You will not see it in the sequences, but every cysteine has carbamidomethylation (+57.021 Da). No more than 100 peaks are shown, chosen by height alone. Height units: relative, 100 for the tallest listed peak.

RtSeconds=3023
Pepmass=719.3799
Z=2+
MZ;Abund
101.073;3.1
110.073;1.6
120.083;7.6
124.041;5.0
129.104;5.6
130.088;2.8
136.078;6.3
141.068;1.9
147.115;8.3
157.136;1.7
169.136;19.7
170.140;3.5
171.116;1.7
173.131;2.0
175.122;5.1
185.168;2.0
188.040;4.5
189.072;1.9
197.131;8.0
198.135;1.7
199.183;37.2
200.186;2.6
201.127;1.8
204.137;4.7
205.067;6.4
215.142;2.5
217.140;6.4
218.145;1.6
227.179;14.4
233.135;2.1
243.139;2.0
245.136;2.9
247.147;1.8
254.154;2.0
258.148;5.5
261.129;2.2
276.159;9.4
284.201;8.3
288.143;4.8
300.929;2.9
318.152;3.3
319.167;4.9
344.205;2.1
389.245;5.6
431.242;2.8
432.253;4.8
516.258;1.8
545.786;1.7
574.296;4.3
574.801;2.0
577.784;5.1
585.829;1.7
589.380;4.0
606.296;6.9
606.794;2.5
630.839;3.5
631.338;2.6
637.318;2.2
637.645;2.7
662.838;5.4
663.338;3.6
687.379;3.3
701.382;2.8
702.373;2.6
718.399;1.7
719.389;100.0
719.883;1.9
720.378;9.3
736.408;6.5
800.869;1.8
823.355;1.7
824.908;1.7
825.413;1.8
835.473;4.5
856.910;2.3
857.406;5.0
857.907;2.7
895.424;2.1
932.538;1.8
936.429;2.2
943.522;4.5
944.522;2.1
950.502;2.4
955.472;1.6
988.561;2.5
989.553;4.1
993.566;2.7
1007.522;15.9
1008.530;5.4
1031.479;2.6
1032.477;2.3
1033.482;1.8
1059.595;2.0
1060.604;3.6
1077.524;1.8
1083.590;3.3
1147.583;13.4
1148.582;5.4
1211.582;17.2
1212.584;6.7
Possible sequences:
#1 ILGM[Oxidation]GDVM[Oxidation]SLIEK	99%
Chemical formula: C61H108N14O21S2
Precursor mass error: +13.7 ppm
Backbone bonds with an ion: 11 of 12
Organism: Brochothrix thermosphacta
Observed mass: 1436.745 Da
Order not shown by the fragments: M8-S9
Annotated peaks: {"147.115": "y1 +K", "276.159": "y2 +E", "389.245": "y3 +I", "736.408": "y6 +M[Oxidation]SL", "835.473": "y7 +V", "950.502": "y8 +D", "1007.522": "y9 +G", "577.784": "y10++ +M[Oxidation]", "1211.582": "y11 +G", "606.296": "y11++", "662.838": "y12++ +L", "227.179": "b2 +IL", "284.201": "b3 +G", "431.242": "b4 +M[Oxidation]", "936.429": "b9", "129.104": "y1-H2O", "130.088": "y1-NH3", "258.148": "y2-H2O", "943.522": "y9-CH4SO", "545.786": "y10-CH4SO++", "1147.583": "y11-CH4SO", "574.296": "y11-CH4SO++", "630.839": "y12-CH4SO++", "199.183": "a2", "687.379": "p-CH4SO++", "318.152": "internal-LGM[Oxidation]", "200.186": "a2 isotope", "574.801": "y11-CH4SO++ isotope", "606.794": "y11++ isotope", "631.338": "y12-CH4SO++ isotope", "663.338": "y12++ isotope", "944.522": "y9-CH4SO isotope", "1008.530": "y9 isotope", "1148.582": "y11-CH4SO isotope", "1212.584": "y11 isotope"}

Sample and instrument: Recorded for this sample: material: bacterial cells; medium: meat simulation medium; time: exponential growth phase. The digestion used trypsin. Fragmentation was carried out by HCD, with Q Exactive HF-X as the instrument.